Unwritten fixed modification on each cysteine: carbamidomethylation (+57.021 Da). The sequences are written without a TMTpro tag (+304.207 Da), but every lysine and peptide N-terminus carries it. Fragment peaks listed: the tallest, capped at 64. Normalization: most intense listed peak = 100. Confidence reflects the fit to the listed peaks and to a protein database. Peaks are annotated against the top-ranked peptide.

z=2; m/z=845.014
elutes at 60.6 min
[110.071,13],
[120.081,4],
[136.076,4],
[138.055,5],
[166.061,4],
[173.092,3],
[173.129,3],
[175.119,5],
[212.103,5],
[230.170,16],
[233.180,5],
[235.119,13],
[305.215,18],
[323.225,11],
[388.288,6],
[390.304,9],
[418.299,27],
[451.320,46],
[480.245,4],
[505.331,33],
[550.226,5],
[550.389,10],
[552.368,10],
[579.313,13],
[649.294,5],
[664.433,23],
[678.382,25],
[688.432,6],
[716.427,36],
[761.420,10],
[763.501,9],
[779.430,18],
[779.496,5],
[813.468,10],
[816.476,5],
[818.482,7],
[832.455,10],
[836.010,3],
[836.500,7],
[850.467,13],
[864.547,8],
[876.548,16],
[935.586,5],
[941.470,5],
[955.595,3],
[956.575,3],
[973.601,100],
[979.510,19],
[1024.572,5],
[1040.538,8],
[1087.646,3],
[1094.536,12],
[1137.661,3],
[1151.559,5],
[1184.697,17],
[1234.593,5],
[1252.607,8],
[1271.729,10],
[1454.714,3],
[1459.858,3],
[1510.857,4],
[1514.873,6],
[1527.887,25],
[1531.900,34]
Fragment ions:
451.320: y_1
552.368: y_2
779.496: y_4
876.548: y_5
973.601: y_6
1087.646: y_7
1184.697: y_8
1271.729: y_9
418.299: b_1
505.331: b_2
716.427: b_4
1024.572: b_7
1137.661: b_8
955.595: y_6-H2O
956.575: y_6-NH3
390.304: a_1
688.432: a_4
836.010: p-H2O^2
836.500: p-NH3^2
212.103: int PN
305.215: cleaved tag
Match: LSPNPPNLTK (secure)
Modified residues: only the fixed ones
Chemical formula: C64[13C]14H131N15[15N]4O21
Calculated monoisotopic mass: 1688.0118 Da
Backbone bonds with an ion: 9 of 9
From protein: SWI/SNF-related matrix-associated actin-dependent regulator of chromatin subfamily A member 4 (Smarca4, Q8K1P7)
Measured neutral mass: 1688.013 Da
Residues whose order the peaks leave open: none

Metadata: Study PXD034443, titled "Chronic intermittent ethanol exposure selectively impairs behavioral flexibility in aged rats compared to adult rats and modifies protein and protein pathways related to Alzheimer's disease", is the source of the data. Sample organism: Rattus norvegicus. Conditions of this sample: material: hippocampus; time: young adult (8 weeks old at start); tmt mix: ethanol gavage and water gavage rats; fraction: 13. Peptides were generated by digestion with trypsin. MS/MS acquired on Q Exactive HF.